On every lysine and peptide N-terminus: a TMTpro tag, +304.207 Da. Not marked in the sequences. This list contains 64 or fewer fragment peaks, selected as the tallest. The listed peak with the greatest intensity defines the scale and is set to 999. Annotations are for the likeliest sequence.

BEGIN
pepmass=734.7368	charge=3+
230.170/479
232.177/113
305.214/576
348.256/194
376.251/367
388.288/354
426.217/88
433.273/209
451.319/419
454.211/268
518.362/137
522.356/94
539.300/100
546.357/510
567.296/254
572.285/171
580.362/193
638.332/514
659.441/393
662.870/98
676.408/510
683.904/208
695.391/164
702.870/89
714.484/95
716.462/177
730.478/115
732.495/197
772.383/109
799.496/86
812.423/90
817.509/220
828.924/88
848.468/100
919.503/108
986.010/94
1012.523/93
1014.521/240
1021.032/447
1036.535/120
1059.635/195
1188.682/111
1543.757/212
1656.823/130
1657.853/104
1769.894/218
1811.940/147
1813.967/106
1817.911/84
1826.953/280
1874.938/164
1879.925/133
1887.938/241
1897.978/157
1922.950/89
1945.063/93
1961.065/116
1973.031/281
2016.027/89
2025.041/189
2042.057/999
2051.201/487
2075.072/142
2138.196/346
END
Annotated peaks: 451.319 [y1 +K] | 580.362 [y2 +E] | 695.391 [y3 +D] | 1014.521 [y5 +M[+31.9898]R] | 572.285 [y6^2 +E] | 1543.757 [y10] | 772.383 [y10^2] | 828.924 [y11^2 +L] | 1826.953 [y13 +GL] | 376.251 [b1 +A] | 433.273 [b2 +G] | 546.357 [b3 +L] | 659.441 [b4 +L] | 716.462 [b5 +G] | 817.509 [b6 +T] | 1059.635 [b8 +LE] | 1188.682 [b9 +E] | 799.496 [b6-18] | 348.256 [a1] | 518.362 [a3] | 305.214 [whole tag]
Likeliest peptide: AGLLGTLEEM[+31.9898]RDEK
Confidence: high
Elemental formula: C81[13C]14H162N20[15N]4O32S
Precursor mass error: +1.2 ppm
Intensity explained: 36%
Cleavages seen: 11 of 13
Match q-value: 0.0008
Protein: Myosin-4 (Myh4, Q5SX39)
Protein positions: 771-784
Protein's organism: Mus musculus

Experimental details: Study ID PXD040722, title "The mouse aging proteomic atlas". The sample was prepared from Mus musculus. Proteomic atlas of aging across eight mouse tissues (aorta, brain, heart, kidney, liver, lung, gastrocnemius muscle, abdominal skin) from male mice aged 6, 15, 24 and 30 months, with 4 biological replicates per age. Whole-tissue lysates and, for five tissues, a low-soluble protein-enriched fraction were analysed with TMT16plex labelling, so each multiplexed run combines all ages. Sample conditions: strain: C57BL/6J; genotype: wild type; mixed in run: ages 6, 15, 24 and 30 months. Enzymatic digestion was performed using trypsin. The experiment used Orbitrap Fusion Lumos as its mass spectrometer.